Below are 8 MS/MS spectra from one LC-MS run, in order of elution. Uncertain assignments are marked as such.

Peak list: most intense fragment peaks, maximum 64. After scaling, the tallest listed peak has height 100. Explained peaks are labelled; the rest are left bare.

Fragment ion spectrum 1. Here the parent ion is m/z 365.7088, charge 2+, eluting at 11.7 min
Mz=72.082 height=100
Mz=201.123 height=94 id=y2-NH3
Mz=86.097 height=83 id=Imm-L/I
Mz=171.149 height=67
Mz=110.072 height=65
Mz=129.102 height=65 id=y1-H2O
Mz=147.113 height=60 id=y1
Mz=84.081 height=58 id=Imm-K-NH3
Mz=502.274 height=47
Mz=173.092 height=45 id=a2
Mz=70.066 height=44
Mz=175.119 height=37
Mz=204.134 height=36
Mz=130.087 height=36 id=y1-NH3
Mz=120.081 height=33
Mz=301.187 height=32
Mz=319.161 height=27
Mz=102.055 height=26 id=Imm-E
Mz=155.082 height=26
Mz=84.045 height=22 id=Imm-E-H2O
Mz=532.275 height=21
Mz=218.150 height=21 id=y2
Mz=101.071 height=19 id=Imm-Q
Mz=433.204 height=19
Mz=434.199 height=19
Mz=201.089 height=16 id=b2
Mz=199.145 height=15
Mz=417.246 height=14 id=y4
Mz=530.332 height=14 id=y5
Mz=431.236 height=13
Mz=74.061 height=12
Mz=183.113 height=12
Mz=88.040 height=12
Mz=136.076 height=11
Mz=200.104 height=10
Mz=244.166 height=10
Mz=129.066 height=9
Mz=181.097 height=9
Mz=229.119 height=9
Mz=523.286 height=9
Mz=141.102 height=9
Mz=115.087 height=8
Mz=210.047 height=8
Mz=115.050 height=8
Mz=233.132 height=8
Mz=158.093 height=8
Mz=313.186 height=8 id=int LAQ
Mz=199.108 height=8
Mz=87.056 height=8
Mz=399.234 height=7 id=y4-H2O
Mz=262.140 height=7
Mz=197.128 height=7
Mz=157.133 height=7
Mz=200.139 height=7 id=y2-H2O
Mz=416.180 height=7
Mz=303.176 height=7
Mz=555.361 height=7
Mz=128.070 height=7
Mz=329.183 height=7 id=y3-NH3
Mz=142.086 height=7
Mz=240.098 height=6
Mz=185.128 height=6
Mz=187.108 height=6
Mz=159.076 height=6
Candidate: AELAQAK, 65%

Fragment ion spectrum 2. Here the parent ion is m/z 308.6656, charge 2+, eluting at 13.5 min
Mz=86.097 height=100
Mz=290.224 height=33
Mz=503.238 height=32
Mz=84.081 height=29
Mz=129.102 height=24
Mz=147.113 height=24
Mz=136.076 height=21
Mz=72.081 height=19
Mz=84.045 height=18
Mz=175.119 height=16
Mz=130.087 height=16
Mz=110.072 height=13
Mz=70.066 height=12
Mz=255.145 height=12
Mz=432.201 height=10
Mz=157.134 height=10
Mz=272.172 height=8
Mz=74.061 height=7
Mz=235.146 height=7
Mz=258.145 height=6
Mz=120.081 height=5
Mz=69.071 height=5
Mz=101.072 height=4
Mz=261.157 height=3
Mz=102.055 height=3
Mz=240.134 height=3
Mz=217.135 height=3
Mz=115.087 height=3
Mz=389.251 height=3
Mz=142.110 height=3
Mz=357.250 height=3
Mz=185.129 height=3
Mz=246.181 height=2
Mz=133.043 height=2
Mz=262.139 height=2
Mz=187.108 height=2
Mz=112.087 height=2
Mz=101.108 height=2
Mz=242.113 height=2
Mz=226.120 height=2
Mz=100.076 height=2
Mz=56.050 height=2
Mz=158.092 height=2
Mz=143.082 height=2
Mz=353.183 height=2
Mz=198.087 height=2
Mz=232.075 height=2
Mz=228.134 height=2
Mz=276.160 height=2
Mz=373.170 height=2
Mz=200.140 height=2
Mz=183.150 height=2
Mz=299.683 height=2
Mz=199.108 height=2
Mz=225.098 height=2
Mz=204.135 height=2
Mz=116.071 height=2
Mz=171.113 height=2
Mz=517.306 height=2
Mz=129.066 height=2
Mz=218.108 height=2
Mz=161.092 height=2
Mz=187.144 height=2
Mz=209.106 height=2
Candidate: unknown

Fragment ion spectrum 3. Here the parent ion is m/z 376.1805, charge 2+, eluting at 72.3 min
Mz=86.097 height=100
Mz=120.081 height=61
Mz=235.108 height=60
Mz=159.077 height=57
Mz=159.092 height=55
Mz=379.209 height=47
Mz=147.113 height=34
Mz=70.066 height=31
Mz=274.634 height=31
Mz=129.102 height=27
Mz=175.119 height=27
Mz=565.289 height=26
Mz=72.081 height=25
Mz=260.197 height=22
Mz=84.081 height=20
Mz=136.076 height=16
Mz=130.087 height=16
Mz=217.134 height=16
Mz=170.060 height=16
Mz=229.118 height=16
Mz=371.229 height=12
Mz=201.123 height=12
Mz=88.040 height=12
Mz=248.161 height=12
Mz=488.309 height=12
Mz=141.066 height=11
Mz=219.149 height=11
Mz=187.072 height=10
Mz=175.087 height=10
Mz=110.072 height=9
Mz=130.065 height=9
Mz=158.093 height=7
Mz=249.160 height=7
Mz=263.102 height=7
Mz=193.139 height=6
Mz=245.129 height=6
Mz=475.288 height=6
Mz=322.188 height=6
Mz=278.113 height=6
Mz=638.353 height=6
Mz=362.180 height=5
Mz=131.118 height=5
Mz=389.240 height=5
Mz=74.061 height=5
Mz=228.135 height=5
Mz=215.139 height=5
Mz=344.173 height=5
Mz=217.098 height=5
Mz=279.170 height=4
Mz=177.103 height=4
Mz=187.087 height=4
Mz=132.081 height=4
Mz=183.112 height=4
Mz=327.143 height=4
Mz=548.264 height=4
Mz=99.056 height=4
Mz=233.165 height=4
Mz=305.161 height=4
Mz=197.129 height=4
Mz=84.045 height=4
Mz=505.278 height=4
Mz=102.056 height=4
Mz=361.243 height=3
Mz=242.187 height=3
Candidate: unknown

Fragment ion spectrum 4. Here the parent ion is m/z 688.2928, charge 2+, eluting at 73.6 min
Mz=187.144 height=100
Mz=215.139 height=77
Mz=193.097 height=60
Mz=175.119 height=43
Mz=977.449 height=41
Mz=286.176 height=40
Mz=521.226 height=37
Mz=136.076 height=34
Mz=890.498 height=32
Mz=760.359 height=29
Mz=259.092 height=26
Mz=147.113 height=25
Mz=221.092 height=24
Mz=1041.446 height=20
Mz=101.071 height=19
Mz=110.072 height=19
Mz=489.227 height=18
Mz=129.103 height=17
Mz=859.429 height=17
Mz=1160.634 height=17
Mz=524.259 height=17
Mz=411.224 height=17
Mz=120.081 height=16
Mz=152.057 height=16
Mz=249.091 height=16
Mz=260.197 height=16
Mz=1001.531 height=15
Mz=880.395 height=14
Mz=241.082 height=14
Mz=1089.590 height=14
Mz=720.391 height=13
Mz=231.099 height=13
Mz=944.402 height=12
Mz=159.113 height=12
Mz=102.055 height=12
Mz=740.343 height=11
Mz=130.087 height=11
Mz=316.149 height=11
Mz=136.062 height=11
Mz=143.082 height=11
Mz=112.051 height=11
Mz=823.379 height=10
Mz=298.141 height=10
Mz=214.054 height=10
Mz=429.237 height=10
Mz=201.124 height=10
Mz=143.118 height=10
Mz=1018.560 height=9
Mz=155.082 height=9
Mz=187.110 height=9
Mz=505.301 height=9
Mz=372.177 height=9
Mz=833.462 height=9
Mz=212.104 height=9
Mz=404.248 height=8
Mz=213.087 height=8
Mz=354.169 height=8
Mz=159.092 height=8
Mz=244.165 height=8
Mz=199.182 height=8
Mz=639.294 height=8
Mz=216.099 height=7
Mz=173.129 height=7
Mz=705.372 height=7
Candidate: unknown

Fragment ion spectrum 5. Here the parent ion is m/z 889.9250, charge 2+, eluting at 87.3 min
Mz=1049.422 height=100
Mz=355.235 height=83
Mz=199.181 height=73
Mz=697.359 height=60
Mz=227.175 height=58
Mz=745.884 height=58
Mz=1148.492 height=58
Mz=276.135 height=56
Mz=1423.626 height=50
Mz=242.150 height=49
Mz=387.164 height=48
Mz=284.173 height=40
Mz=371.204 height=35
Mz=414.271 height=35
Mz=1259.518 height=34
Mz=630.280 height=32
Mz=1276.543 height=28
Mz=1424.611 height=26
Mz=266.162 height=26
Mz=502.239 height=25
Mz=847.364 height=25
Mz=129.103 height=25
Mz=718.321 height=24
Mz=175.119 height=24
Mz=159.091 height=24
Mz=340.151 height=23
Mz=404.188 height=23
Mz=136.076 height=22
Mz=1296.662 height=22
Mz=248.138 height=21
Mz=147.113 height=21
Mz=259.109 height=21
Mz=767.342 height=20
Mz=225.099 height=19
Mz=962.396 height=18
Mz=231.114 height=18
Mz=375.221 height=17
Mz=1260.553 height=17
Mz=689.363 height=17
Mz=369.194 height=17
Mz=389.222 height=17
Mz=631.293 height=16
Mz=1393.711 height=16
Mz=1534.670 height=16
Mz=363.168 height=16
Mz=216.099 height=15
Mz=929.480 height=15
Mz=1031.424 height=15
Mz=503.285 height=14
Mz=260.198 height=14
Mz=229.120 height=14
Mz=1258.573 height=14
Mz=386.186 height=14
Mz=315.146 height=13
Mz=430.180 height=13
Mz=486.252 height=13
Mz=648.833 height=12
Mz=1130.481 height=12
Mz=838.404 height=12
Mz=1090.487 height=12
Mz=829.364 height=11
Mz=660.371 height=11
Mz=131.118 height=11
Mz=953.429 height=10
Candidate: no peptide assigned

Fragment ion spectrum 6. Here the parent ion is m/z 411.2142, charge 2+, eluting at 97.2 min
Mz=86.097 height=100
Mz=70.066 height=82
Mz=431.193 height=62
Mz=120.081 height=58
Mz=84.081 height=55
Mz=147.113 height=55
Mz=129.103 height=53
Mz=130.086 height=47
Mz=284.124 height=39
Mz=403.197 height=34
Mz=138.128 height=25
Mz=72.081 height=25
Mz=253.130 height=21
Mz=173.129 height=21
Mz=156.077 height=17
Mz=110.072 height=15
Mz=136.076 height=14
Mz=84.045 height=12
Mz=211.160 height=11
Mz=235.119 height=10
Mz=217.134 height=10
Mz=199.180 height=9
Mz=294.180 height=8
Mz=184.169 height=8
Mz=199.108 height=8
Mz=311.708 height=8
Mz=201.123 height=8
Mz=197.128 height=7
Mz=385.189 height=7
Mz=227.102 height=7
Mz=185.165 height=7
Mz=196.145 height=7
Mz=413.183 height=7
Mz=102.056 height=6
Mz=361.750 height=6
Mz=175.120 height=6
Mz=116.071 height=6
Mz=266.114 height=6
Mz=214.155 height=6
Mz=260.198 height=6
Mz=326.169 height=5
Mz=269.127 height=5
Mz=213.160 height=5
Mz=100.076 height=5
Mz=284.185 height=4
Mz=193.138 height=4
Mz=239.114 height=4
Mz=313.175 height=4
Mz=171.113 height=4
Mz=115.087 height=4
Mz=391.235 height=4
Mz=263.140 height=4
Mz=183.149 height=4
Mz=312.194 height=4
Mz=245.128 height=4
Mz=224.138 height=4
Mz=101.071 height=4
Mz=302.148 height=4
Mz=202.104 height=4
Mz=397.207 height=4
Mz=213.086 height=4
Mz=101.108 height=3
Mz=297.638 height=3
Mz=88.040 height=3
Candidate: not identified

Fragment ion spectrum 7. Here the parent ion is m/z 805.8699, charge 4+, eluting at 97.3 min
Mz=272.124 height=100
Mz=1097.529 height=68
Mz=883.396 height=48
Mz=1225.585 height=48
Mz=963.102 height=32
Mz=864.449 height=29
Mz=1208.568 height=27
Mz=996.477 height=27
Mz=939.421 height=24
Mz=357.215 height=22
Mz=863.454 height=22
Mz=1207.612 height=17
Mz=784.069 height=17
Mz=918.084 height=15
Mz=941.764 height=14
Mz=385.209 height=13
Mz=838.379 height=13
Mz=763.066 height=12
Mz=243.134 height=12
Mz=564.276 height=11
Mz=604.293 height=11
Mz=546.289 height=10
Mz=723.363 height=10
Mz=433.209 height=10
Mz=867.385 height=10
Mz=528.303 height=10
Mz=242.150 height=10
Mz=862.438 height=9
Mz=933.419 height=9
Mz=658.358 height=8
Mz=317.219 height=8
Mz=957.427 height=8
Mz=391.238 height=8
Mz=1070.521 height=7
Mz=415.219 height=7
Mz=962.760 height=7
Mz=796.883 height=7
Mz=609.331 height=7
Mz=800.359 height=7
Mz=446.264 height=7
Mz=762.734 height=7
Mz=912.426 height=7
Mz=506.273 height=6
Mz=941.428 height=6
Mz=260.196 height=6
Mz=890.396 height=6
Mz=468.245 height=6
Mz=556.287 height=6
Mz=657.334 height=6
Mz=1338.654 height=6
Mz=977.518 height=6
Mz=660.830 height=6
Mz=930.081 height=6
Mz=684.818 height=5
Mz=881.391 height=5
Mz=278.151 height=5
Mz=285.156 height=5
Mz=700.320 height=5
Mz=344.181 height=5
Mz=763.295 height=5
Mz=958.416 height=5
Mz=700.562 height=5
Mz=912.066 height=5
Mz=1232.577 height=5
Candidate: unassigned
Part of the spectrum fits: AEAIQTIC[+57.0215]NYEGIK/2 at m/z 805.40, with 260.196 y2; 272.124 b3; 317.219 y3; 385.209 b4; 446.264 y4; 723.363 y6; 883.396 y7; 996.477 y8; 1097.529 y9; 1225.585 y10

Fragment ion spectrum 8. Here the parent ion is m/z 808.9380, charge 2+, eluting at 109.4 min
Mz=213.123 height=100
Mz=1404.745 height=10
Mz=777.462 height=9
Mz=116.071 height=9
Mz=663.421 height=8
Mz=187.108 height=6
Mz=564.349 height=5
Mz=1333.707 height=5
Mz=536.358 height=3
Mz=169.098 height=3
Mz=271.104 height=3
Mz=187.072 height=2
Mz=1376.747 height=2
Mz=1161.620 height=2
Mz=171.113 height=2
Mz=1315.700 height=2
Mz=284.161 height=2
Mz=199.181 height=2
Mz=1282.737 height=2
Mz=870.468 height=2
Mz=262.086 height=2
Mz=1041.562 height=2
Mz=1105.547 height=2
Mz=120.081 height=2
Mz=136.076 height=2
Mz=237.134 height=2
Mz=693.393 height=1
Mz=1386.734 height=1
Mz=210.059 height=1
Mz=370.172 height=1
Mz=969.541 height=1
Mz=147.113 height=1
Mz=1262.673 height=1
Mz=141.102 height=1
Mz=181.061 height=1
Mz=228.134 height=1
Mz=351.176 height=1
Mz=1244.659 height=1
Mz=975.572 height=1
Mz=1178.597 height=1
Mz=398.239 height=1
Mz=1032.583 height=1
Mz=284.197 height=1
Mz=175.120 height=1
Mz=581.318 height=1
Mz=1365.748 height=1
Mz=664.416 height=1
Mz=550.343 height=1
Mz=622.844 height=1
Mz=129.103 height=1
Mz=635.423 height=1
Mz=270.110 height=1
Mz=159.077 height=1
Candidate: unknown

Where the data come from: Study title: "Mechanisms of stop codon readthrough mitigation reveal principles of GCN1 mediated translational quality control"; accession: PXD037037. Species listed for the study: Caenorhabditis elegans and Homo sapiens. For digestion, trypsin was used. Setup: Q Exactive HF, HCD.